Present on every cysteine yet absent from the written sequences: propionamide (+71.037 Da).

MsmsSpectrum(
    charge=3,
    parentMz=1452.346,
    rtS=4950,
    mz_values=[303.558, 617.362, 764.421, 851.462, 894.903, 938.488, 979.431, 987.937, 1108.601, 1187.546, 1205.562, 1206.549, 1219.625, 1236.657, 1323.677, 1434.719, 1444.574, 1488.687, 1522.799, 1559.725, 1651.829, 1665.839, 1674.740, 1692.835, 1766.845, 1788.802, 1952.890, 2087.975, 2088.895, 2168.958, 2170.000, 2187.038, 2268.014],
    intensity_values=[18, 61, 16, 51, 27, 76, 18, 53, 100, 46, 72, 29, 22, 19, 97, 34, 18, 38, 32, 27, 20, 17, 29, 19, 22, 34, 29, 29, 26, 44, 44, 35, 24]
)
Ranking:
  YLTLTHSCNTPWADNWLVDTGEDEAQSQGLSSFGQSVVK (99%)
Modifications: only the fixed ones; Explained intensity: 88%; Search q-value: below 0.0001; Protein match: Dipeptidase 1 (DPEP1, Q3SZM7); Residues: 163-201; Protein's organism: Bos taurus; Stretches of unproven order: Y1-T10, P11-W12, D19-T20, G21-E22, A25-Q26, G29-L30, G34-K39
Peaks accounted for: 617.362 [y6] | 764.421 [y7] | 851.462 [y8] | 894.903 [b15(2+)] | 938.488 [y9] | 979.431 [b16-NH3(2+)] | 987.937 [b16(2+)] | 1108.601 [y11] | 1187.546 [b10-H2O] | 1205.562 [b10] | 1219.625 [y12-NH3] | 1236.657 [y12] | 1323.677 [y13] | 1434.719 [y14-NH3] | 1488.687 [b12] | 1522.799 [y15] | 1559.725 [b13] | 1651.829 [y16] | 1674.740 [b14] | 1766.845 [y17] | 1788.802 [b15] | 1952.890 [y19] | 2087.975 [b17] | 2168.958 [y21] | 2170.000 [b18-NH3] | 2187.038 [b18]

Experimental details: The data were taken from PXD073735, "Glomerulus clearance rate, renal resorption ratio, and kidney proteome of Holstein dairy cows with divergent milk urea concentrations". Organism(s): Bos taurus. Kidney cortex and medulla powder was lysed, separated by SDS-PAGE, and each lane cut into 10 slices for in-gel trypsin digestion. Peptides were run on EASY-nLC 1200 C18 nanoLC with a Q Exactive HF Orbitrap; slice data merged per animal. Sample details: strain: German Holstein; material: kidney cortex and medulla; medium: total mixed ration, 15% crude protein. Proteins were subjected to digestion with trypsin. Recorded on Q Exactive HF.